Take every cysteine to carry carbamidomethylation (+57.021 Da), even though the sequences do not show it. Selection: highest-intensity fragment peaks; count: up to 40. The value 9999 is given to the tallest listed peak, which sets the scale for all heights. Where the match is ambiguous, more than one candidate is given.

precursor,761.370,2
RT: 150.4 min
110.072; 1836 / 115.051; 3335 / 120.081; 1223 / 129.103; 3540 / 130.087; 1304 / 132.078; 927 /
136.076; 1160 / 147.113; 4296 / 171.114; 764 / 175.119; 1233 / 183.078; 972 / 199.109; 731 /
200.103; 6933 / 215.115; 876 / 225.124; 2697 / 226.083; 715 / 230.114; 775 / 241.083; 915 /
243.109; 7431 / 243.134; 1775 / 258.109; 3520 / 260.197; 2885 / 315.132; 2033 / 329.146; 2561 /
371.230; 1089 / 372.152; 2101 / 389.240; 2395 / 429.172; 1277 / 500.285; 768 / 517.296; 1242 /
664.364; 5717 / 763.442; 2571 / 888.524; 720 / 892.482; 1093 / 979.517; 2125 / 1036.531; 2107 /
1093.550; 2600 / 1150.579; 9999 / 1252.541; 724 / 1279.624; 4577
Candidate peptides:
* (carb)-AQEGGGSEVFQELK - highly likely
Modifications: carbamylation on the N-terminus; Monoisotopic mass: 1520.7107 Da; Explained intensity: 79%; Bonds covered: 13 of 13; Protein: Protein FAM98A (FAM98A, Q8NCA5); Position in protein: 134-147; Residues the ladder does not order: none
Marked peaks:
- 115.051: b1
- 120.081: imm. F
- 129.103: y1-H2O
- 130.087: y1-NH3
- 147.113: y1
- 215.115: a2
- 225.124: internal EL-H2O
- 226.083: b2-NH3
- 230.114: internal QE-CO
- 243.109: b2
- 243.134: internal EL
- 258.109: internal QE
- 260.197: y2
- 315.132: internal QEG
- 371.230: y3-H2O
- 372.152: b3
- 389.240: y3
- 429.172: b4
- 517.296: y4
- 664.364: y5
- 763.442: y6
- 892.482: y7
- 979.517: y8
- 1036.531: y9
- 1093.550: y10
- 1150.579: y11
- 1279.624: y12

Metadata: The sample derives from Homo sapiens. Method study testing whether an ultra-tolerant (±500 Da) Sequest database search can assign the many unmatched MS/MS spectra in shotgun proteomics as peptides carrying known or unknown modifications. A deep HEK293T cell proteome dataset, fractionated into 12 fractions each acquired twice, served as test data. The sample: strain: HEK293T; material: cells; method: Q Exactive, data-dependent MS/MS. Digestion: trypsin. Precursor fragmentation: HCD.